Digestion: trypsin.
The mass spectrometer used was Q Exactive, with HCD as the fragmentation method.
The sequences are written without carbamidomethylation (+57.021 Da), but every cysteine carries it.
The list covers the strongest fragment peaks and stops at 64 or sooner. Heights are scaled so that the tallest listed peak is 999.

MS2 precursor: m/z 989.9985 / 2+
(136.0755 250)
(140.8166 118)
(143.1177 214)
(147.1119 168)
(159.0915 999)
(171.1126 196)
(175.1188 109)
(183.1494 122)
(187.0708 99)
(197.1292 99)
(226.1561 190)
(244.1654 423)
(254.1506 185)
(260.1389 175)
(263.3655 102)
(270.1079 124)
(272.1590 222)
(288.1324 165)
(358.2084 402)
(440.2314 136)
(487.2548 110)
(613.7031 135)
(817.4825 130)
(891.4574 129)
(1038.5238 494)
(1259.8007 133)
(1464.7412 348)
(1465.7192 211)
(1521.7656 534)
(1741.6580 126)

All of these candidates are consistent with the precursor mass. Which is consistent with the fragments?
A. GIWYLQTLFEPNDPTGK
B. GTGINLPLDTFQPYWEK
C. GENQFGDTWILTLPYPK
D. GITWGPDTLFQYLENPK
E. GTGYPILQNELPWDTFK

Option D: GITWGPDTLFQYLENPK.

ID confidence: 0.99
Ions assigned:
136.0755	imm Y
143.1177	a2
147.1119	y1
159.0915	imm W
171.1126	b2
226.1561	y2-18
244.1654	y2
254.1506	b3-18
260.1389	int TW-28
270.1079	int GPD
272.1590	b3
288.1324	int TW
358.2084	y3
440.2314	b4-18
487.2548	y4
891.4574	y7
1038.5238	y8
1464.7412	y12
1521.7656	y13